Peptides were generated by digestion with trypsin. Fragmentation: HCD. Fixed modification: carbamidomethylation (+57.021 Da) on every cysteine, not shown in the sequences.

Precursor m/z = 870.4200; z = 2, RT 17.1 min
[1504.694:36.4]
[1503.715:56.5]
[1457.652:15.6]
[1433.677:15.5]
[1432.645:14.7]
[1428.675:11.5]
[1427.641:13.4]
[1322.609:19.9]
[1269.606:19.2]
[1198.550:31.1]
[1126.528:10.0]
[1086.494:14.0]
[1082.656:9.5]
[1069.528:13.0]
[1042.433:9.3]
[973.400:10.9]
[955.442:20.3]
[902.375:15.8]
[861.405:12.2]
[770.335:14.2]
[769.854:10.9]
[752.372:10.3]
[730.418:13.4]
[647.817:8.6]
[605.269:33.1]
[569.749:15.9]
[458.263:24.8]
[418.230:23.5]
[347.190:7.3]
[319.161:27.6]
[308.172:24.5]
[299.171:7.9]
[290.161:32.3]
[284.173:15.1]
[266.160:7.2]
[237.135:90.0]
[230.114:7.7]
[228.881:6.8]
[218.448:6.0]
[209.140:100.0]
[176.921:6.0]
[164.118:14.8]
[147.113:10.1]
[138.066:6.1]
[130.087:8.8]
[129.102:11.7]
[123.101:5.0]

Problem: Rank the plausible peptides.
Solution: HVAYAESHDQALVGDK
Probability correct: 99%

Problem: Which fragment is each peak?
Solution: 129.102 y1-18, 130.087 y1-17, 147.113 y1, 209.140 a2, 237.135 b2, 290.161 b3-18, 308.172 b3, 319.161 y3, 418.230 y4, 569.749 b10^2+, 605.269 b11^2+, 1069.528 y10, 1269.606 y12, 1322.609 b12, 1503.715 y14

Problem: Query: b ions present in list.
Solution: b2, b3, b10, b11 and b12.

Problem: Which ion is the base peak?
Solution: The ion observed at m/z 209.140 is a2. It represents the first 2 residues (HV), charge 1+, minus CO.

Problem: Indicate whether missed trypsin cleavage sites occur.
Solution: None.

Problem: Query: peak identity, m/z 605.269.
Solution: The signal at m/z 605.269 is annotated b11^2+: the first 11 residues (HVAYAESHDQA), charge 2+.